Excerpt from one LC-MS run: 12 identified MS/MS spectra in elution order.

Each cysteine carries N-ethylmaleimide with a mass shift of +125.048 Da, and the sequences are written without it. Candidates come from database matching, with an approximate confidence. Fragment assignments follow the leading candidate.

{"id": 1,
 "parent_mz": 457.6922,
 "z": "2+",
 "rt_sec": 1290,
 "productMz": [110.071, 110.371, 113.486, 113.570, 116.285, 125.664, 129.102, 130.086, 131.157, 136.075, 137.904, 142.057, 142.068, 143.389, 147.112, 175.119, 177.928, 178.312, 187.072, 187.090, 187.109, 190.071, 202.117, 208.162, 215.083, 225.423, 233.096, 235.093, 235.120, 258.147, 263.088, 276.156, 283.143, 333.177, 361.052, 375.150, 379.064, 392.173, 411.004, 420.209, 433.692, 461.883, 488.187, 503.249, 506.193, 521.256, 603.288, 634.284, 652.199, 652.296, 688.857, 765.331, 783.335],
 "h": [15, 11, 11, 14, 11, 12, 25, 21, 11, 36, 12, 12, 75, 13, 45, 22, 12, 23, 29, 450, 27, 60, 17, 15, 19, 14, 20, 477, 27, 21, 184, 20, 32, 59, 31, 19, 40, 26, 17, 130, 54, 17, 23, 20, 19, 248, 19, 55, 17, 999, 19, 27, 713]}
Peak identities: y1-H2O 129.102 | y1-NH3 130.086 | y1 147.112 | int. GE 187.072 | int. MT-H2O 215.083 | int. MT 233.096 | a2 235.093 | y2-H2O 258.147 | b2 263.088 | y2 276.156 | y3 333.177 | int. TSGE 375.150 | y7^2+ 392.173 | y4 420.209 | y5-H2O 503.249 | y5 521.256 | y6-H2O 634.284 | y6 652.296 | y7-H2O 765.331 | y7 783.335
Match: MMMTSGEK [99%]
Calculated mass: 913.3707 Da; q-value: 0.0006; Observed mass: 913.370 Da

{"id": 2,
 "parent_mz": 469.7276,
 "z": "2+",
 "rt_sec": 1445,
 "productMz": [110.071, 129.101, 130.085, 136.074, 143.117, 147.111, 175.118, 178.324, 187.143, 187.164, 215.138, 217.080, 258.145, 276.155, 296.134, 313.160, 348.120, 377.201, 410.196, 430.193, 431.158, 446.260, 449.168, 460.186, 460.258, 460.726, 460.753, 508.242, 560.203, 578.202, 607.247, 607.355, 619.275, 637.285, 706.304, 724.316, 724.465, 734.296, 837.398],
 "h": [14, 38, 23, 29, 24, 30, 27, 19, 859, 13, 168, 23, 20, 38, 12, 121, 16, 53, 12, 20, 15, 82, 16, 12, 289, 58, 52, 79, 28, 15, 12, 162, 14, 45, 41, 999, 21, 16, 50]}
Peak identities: y1-H2O 129.101 | y1-NH3 130.085 | y1 147.111 | a2 187.143 | b2 215.138 | int. SE 217.080 | y2-H2O 258.145 | y2 276.155 | int. SEM 348.120 | y3 377.201 | y7-H2O^2+ 410.196 | int. SEMT 449.168 | p-H2O^2+ 460.726 | y4 508.242 | y5-H2O 619.275 | y5 637.285 | y6-H2O 706.304 | y6 724.316 | y7 837.398
Match: TLSEMTEK [99%]
Calculated mass: 937.4426 Da; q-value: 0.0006; Observed mass: 937.441 Da

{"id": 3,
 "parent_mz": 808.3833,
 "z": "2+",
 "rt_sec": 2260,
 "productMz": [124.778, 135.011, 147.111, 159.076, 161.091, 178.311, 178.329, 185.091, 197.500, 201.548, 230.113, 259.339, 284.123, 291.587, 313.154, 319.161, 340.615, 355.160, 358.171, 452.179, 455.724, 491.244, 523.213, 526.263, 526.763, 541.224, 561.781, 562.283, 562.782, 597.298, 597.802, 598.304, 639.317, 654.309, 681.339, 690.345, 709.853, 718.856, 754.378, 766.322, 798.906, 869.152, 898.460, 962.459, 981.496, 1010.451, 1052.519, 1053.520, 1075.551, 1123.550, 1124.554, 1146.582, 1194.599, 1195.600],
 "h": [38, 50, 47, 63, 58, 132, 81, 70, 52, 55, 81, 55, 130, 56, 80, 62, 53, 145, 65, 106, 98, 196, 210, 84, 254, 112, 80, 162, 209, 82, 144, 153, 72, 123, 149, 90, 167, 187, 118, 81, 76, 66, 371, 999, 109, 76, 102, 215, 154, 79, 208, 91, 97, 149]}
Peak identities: y1 147.111 | a2 159.076 | int. TGA 230.113 | b3 284.123 | int. PGEA 355.160 | b5-H2O 452.179 | b6-H2O 523.213 | b6 541.224 | b7 654.309 | y9-CH4SO 898.460 | y9 962.459 | y10 1075.551 | y11 1146.582
Match: EGPGEAIPVQDM(+15.99)TGAK [90%]
Calculated mass: 1614.7559 Da; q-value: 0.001; Observed mass: 1614.752 Da

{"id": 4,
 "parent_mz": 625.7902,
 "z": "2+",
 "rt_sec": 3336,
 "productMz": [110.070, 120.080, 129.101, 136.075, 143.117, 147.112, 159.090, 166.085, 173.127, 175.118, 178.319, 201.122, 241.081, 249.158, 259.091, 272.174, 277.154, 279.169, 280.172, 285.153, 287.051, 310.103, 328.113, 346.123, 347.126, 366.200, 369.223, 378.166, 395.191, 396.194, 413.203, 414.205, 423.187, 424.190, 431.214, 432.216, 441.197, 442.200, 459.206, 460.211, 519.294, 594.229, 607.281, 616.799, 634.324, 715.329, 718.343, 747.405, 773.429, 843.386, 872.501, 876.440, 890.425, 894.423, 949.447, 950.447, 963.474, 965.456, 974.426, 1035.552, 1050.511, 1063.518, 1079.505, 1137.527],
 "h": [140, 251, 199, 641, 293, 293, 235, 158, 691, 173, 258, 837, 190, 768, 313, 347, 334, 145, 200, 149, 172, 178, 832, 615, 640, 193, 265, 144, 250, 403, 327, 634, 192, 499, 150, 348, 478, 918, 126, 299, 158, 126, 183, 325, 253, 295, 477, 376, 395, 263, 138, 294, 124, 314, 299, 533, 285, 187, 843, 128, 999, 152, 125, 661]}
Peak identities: immonium F 120.080 | y1-H2O 129.101 | immonium Y 136.075 | y1 147.112 | a2 249.158 | b2 277.154 | y5 715.329 | y6 843.386 | y7 974.426
Match: LYMQFEYEK [95%]
Calculated mass: 1249.5689 Da; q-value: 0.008; Observed mass: 1249.566 Da

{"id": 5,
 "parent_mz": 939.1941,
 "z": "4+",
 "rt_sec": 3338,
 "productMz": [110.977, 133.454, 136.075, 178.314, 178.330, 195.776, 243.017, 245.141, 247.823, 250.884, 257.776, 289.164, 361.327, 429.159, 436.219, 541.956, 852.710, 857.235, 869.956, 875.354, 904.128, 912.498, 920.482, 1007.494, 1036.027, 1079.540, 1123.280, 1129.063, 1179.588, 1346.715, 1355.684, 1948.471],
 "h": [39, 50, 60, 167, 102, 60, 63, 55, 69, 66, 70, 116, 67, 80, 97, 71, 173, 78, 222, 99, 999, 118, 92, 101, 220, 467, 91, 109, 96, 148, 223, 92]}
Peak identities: immonium Y 136.075 | y2 289.164 | b4-H2O 429.159 | y16^2+ 869.956 | y27^3+ 904.128 | y8 912.498 | y17^2+ 920.482 | y20^2+ 1036.027 | y21^2+ 1079.540 | y22^2+ 1129.063 | y23^2+ 1179.588 | y12 1346.715 | y27^2+ 1355.684
Match: ETESPSYSYPPSATVSGSSTPASHPLSHNPLAIDNR [90%]
Calculated mass: 3752.7554 Da; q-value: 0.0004; Observed mass: 3752.747 Da

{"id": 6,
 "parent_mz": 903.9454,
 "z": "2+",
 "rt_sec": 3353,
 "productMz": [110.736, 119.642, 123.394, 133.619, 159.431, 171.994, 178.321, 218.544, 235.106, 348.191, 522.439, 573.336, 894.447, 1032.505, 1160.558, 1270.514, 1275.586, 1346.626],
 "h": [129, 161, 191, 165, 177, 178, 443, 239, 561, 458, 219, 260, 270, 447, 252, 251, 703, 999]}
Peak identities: b2 235.106 | b3 348.191 | y5 573.336 | y9 1032.505 | y10 1160.558 | y11 1275.586 | y12 1346.626
Match: AYLLADQESQDAVEVR [90%]
Calculated mass: 1805.8796 Da; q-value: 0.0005; Observed mass: 1805.876 Da

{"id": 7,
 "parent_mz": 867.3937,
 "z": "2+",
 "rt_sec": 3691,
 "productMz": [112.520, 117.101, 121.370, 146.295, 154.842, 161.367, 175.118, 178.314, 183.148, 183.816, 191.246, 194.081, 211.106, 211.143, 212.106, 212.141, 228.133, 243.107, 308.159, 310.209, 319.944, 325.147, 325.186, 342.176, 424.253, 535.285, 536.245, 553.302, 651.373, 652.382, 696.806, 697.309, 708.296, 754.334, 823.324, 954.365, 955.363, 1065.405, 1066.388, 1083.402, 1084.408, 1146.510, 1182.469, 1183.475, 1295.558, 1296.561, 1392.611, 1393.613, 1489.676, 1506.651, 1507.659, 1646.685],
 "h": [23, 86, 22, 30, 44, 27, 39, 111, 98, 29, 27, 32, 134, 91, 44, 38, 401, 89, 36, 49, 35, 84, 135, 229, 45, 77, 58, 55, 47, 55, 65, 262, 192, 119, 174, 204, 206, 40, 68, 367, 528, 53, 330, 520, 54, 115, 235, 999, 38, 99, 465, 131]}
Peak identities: y1 175.118 | b2-NH3 211.106 | b2 228.133 | int. PIV 310.209 | b3-NH3 325.147 | int. NPI 325.186 | b3 342.176 | int. NPIV 424.253 | b5-NH3 535.285 | y4 536.245 | b6 651.373 | y12^2+ 696.806 | y6 708.296 | y7 823.324 | y8 954.365 | y8 13C 955.363 | y9-H2O 1065.405 | y9-NH3 1066.388 | y9 1083.402 | y10 1182.469 | y11 1295.558 | y12 1392.611 | y13 1506.651
Match: VQNPIVEMDGDEMTR [99%]
Calculated mass: 1732.7760 Da; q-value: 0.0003; Observed mass: 1732.773 Da

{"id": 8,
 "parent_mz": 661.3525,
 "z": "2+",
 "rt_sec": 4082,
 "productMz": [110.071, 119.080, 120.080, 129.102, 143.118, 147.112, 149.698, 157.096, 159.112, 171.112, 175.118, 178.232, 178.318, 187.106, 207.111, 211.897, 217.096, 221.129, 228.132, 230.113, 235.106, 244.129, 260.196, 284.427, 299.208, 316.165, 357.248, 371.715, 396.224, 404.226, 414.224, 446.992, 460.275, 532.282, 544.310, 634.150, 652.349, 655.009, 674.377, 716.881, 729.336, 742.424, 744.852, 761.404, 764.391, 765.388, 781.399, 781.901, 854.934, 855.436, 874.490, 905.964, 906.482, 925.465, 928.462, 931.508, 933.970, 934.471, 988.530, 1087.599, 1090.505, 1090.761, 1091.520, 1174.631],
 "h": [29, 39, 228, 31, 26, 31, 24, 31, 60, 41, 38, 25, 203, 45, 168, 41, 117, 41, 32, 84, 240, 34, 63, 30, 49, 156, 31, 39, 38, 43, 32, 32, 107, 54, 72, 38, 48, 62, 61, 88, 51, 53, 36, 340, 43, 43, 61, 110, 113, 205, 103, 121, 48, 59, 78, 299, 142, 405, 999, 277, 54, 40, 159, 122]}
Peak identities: immonium F 120.080 | y1-H2O 129.102 | int. GL-CO 143.118 | y1 147.112 | int. VG 157.096 | int. SV-CO 159.112 | int. GL 171.112 | int. SV 187.106 | a2 207.111 | b2-H2O 217.096 | int. GGL 228.132 | b2 235.106 | int. SVG 244.129 | y2 260.196 | b3-H2O 316.165 | y4 460.275 | y11^2+ 544.310 | p-H2O^2+ 652.349 | y6 674.377 | y7 761.404 | y8 874.490 | y9 931.508 | y10 988.530 | y11 1087.599 | y12 1174.631
Match: FSVGGLSDVAEIK [99%]
Calculated mass: 1320.6925 Da; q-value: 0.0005; Observed mass: 1320.690 Da

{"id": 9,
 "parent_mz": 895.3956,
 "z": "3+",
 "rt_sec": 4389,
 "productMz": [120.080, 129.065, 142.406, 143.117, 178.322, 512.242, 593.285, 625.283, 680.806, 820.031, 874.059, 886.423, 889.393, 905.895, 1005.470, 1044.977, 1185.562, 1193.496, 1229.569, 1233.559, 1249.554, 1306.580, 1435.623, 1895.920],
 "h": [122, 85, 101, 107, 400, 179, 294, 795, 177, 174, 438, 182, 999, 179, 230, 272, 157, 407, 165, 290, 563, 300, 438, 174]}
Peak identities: immonium F 120.080 | y8^2+ 512.242 | y10-CH4SO^2+ 593.285 | y10^2+ 625.283 | y11-H2O^2+ 680.806 | p-H2O^3+ 889.393 | y15^2+ 905.895 | y8-H2O 1005.470 | y17^2+ 1044.977 | y10-CH4SO 1185.562 | b10 1193.496 | y10 1249.554 | b11 1306.580 | b12 1435.623
Match: EIESHFMDFGLEPEFTTHNTM(+15.99)R [90%]
Calculated mass: 2683.1683 Da; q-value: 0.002; Observed mass: 2683.165 Da

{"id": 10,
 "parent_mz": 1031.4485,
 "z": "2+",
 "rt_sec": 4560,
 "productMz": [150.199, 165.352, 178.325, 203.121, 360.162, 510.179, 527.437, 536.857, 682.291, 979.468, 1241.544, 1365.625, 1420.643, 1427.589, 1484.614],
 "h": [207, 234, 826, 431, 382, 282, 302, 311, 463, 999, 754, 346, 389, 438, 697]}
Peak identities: a2 203.121 | b3 360.162 | y6 682.291 | y9 979.468 | y11 1241.544 | y12 1427.589 | y13 1484.614
Match: MVEFAGWDM(+15.99)PLSYEGADK [90%]
Calculated mass: 2060.8860 Da; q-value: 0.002; Observed mass: 2060.882 Da

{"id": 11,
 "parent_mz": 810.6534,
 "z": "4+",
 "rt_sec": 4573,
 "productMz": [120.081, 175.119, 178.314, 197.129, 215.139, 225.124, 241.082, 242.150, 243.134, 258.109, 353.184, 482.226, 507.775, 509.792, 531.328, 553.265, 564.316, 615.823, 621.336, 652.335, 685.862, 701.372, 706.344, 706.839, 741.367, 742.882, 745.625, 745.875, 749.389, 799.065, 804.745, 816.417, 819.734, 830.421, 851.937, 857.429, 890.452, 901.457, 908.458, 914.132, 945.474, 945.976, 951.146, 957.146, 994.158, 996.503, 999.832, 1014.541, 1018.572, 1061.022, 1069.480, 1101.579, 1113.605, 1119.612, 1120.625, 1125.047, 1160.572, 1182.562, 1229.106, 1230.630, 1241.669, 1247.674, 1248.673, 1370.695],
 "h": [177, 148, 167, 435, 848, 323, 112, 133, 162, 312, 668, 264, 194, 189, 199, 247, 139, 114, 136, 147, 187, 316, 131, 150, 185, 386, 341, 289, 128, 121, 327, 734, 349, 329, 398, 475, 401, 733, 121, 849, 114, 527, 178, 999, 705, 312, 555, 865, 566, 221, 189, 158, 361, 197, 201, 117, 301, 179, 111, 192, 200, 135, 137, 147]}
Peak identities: immonium F 120.081 | y1 175.119 | a2 215.139 | b2-H2O 225.124 | int. LQ 242.150 | b2 243.134 | int. QE 258.109 | b3-H2O 353.184 | b4-H2O 482.226 | y8^2+ 507.775 | b5-H2O 553.265 | y4 564.316 | y10^2+ 621.336 | b6-H2O 652.335 | y11^2+ 685.862 | y5 701.372 | y12^2+ 742.882 | y13^2+ 816.417 | y21^3+ 819.734 | y6 830.421 | y14^2+ 851.937 | y22^3+ 857.429 | y23^3+ 890.452 | y7 901.457 | y24^3+ 914.132 | y16^2+ 945.976 | y25^3+ 957.146 | y17^2+ 996.503 | y26^3+ 999.832 | y8 1014.541 | y18^2+ 1061.022 | b10-H2O 1101.579 | y9 1113.605 | y19^2+ 1125.047 | y20^2+ 1160.572 | y21^2+ 1229.106 | y10 1241.669
Match: ELQEAVLHAQETSTAFNEQVLAEHEIFR [99%]
Calculated mass: 3238.5895 Da; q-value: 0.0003; Observed mass: 3238.584 Da

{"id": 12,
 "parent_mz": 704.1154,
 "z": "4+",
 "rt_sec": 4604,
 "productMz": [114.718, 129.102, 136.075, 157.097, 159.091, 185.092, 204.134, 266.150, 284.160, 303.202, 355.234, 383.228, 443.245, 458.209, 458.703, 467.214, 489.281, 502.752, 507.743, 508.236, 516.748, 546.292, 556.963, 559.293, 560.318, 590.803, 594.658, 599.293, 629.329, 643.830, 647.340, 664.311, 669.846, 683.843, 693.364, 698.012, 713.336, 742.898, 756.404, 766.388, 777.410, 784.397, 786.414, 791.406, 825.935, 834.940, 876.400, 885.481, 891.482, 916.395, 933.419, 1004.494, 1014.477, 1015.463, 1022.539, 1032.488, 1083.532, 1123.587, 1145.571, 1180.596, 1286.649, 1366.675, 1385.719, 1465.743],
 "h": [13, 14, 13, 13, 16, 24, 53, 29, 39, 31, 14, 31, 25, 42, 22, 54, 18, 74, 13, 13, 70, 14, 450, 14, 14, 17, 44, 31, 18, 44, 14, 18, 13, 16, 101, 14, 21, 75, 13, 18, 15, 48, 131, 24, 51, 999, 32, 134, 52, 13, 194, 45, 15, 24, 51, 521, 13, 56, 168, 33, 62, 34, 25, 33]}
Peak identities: y1-H2O 129.102 | immonium Y 136.075 | int. GV 157.097 | immonium W 159.091 | int. PS 185.092 | y2 204.134 | int. PSV-H2O 266.150 | int. PSV 284.160 | y3 303.202 | int. PSVV 383.228 | y8^2+ 443.245 | b9-H2O^2+ 458.209 | b9-NH3^2+ 458.703 | b9^2+ 467.214 | y4 489.281 | b10-H2O^2+ 507.743 | b10-NH3^2+ 508.236 | b10^2+ 516.748 | int. PSVVY 546.292 | y15^3+ 556.963 | y5 560.318 | y16^3+ 594.658 | b6 599.293 | y11^2+ 643.830 | int. PSVVYT 647.340 | y12^2+ 693.364 | b7 713.336 | y13^2+ 742.898 | y14-H2O^2+ 777.410 | y14^2+ 786.414 | y15-H2O^2+ 825.935 | y15^2+ 834.940 | b8 876.400 | y8 885.481 | y16^2+ 891.482 | b9-NH3 916.395 | b9 933.419 | a10 1004.494 | b10-H2O 1014.477 | b10-NH3 1015.463 | y9 1022.539 | b10 1032.488 | y10 1123.587 | b11 1145.571 | y11 1286.649 | y12 1385.719
Match: TGFGHVNYGVIPSVVYTHPEVAWVGK [99%]
Calculated mass: 2812.4337 Da; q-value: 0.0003; Observed mass: 2812.432 Da

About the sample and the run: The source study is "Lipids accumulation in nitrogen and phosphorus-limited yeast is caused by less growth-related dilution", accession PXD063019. Species in the dataset: Yarrowia lipolytica and Rhodotorula toruloides. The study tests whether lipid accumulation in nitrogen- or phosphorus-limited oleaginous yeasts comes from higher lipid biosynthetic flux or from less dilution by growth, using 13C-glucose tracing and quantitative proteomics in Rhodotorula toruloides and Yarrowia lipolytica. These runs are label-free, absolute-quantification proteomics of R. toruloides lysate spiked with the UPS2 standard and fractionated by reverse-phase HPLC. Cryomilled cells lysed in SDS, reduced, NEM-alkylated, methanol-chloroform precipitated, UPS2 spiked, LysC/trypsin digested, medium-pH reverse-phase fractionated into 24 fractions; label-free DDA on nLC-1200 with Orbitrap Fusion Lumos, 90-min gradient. Sample conditions: strain: IFO0880; material: cells; method: label-free data-dependent acquisition, Orbitrap Fusion Lumos. Protein digestion was performed with trypsin. The technique used to fragment the peptides was HCD.